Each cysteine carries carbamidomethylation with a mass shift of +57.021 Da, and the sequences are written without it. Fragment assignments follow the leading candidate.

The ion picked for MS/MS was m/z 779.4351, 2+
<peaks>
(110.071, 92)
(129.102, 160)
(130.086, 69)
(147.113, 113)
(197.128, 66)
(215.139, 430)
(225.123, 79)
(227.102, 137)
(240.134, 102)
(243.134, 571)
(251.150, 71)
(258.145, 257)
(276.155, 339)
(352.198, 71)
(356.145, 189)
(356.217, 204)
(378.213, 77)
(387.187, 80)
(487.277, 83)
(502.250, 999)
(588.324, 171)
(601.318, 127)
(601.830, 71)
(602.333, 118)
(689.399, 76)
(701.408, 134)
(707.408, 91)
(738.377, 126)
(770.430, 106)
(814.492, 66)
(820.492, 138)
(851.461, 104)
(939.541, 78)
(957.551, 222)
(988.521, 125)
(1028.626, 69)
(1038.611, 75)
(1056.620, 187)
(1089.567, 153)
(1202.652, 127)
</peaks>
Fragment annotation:
- 502.250: y4+
- 243.134: b2+
- 215.139: a2+
- 276.155: y2+
- 258.145: y2-H2O+
- 957.551: b8+
- 356.217: b3+
- 356.145: internal PEE
- 1056.620: b9+
- 129.102: y1-H2O+
- 1089.567: y9+
- 820.492: b7+
- 227.102: internal PE
- 601.318: y5+
- 1202.652: y10+
- 738.377: y6+
- 988.521: y8+
- 147.113: y1+
- 770.430: p-H2O++
- 851.461: y7+
- 110.071: imm(H)
- 707.408: b6+
- 487.277: internal HLHV
- 387.187: y3-H2O+
- 225.123: b2-H2O+
- 939.541: b8-H2O+
- 689.399: b6-H2O+
- 1038.611: b9-H2O+
- 352.198: internal LTH
- 601.830: y10++
- 251.150: internal HL
- 130.086: y1-NH3+
- 1028.626: a9+
- 197.128: internal VP
Match: ELILTHLHVPEEK - confident
Mods: none; Elemental formula: C71H116N18O21; Precursor error: -0.4 ppm; Share of listed intensity explained: 90%; Bonds covered: 10 of 12; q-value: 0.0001; Protein: Nitric oxide reductase (Type A flavoprotein FprA) (FMNprotein fprA) (Flavoprotein A) (COPRO5265_0164, B5Y6Y8); Residues: 106-118; Neutral mass: 1556.856 Da

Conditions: Conditions of this sample: organism: SEM1b microbial consortium (Ruminiclostridium thermocellum, Coprothermobacter proteolyticus, Methanothermobacter thermautotrophicus and others); material: cells from culture; medium: spruce cellulose medium; time: 13 h. The proteins were cleaved with trypsin. These are HCD spectra acquired on Q Exactive.